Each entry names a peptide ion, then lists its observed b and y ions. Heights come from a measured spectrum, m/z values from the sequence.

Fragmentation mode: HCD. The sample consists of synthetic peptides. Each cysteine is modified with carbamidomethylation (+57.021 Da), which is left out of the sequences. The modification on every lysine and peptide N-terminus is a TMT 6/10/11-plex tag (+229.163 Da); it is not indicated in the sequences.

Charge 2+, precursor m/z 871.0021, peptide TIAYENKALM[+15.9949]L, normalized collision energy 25
279.137	80	y2
331.218	340	b1
392.221	40	y3
410.762	30	y5++
444.302	370	b2
515.339	340	b3
639.877	250	b7++
675.395	529	b8++
678.402	130	b4
731.937	999	b9++
805.455	629	b10++
807.445	220	b5
820.516	70	y5
921.488	50	b6
934.559	130	y6
1063.602	80	y7
1226.665	90	y8
1297.702	100	y9
1349.783	30	b8
1410.786	50	y10

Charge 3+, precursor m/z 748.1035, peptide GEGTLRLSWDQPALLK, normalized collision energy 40
287.192	70	b1
376.276	579	y1
385.771	20	y5++
416.234	120	b2
422.248	130	b6++
473.256	50	b3
478.790	20	b7++
489.360	380	y2
507.313	10	y7++
522.306	50	b8++
574.303	200	b4
602.444	240	y3
615.346	30	b9++
672.859	999	b10++
673.481	170	y4
687.387	140	b5
736.888	200	b11++
770.534	410	y5
785.415	100	b12++
820.933	240	b13++
843.489	30	b6
877.475	90	b14++
898.592	130	y6
914.038	30	y14++
934.017	30	b15++
978.559	30	y15++
1013.619	60	y7
1043.605	270	b8
1229.684	10	b9
1286.731	30	y9
1344.711	210	b10
1399.815	10	y10
1472.770	30	b11
1569.822	30	b12

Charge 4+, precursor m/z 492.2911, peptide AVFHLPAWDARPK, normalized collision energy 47
237.168	60	y2++
301.207	509	b1
342.705	60	b4++
350.737	500	y4++
376.276	100	y1
400.276	999	b2
408.250	30	y5++
473.328	380	y2
501.290	40	y6++
536.809	70	y7++
547.344	829	b3
585.335	130	y8++
684.403	60	b4
700.467	30	y4
1072.610	10	y7

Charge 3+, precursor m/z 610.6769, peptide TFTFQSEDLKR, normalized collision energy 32
175.119	250	y1
323.234	999	y3++
331.218	150	b1
380.748	450	y4++
478.286	100	b2
488.785	50	y6++
552.814	50	y7++
579.334	300	b3
626.348	100	y8++
645.461	50	y3
676.872	100	y9++
726.402	200	b4
750.406	300	y10++
828.456	450	b10++
854.461	150	b5
941.493	50	b6
976.562	50	y6
1070.536	100	b7
1185.562	400	b8

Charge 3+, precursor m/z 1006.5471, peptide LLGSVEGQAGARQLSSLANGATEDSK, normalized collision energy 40
343.254	809	b1
376.276	539	y1
456.338	320	b2
463.308	999	y2
513.360	150	b3
578.335	230	y3
600.392	280	b4
684.893	90	b12++
699.460	170	b5
748.923	30	b13++
808.425	190	y5
828.503	250	b6
848.981	30	b15++
879.462	70	y6
885.524	80	b7
892.497	90	b16++
903.481	30	y15++
936.484	190	y7
949.039	40	b17++
967.511	30	y17++
984.557	50	b18++
1013.583	180	b8
1041.579	70	b19++
1050.526	130	y8
1070.090	40	b20++
1084.620	130	b9
1095.569	150	y20++
1105.608	40	b21++
1121.564	130	y9
1141.641	70	b10
1160.091	40	y21++
1209.625	30	y22++
1212.679	80	b11
1220.653	40	b23++
1234.648	50	y10
1278.167	110	b24++
1281.651	110	y24++
1321.680	70	y11
1338.193	120	y25++
1408.712	80	y12

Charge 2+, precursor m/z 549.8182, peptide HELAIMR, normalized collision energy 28
175.119	999	y1
306.159	50	y2
340.700	250	b4++
367.229	280	b1
397.242	100	b5++
462.762	100	b6++
490.281	90	y4
496.272	380	b2
603.365	430	y5
609.356	140	b3
680.393	440	b4
732.407	350	y6
793.477	470	b5
924.517	460	b6

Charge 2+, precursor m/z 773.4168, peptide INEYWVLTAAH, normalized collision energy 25
156.077	999	y1
227.114	450	y2
298.151	230	y3
343.254	90	b1
399.199	260	y4
457.297	30	b2
512.283	140	y5
611.351	40	y6
749.403	100	b4
935.482	300	b5
1034.551	340	b6
1147.635	310	b7
1248.683	180	b8
1319.720	200	b9
1390.757	569	b10